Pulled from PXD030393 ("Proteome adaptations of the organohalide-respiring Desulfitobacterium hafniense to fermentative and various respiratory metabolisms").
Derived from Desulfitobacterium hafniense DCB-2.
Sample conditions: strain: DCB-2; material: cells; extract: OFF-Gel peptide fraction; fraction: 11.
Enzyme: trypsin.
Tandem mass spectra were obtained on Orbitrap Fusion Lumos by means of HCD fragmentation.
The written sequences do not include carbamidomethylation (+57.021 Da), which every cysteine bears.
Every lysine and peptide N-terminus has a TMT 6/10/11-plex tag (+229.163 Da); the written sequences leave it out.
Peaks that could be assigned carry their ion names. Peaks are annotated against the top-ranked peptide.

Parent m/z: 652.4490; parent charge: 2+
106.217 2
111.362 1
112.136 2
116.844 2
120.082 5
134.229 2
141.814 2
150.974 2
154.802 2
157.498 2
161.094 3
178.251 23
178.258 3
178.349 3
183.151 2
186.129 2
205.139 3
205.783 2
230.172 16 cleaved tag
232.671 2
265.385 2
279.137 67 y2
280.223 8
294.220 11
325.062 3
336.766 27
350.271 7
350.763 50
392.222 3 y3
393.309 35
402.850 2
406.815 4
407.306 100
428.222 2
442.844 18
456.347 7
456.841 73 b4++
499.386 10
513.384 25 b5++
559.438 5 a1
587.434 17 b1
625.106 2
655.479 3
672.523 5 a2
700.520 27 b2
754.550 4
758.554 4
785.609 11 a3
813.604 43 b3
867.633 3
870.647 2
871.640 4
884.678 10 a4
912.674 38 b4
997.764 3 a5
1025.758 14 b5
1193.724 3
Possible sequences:
* KLIVLPY (95%)
Mods: only the fixed ones
Chemical formula: C59[13C]8H112N10[15N]2O13
Calculated monoisotopic mass: 1302.8681 Da
Protein match: Large ribosomal subunit protein bL25 (rplY, B8FW28)
Organism: Desulfitobacterium hafniense
Measured neutral mass: 1302.883 Da
Termini: one end was not made by the enzyme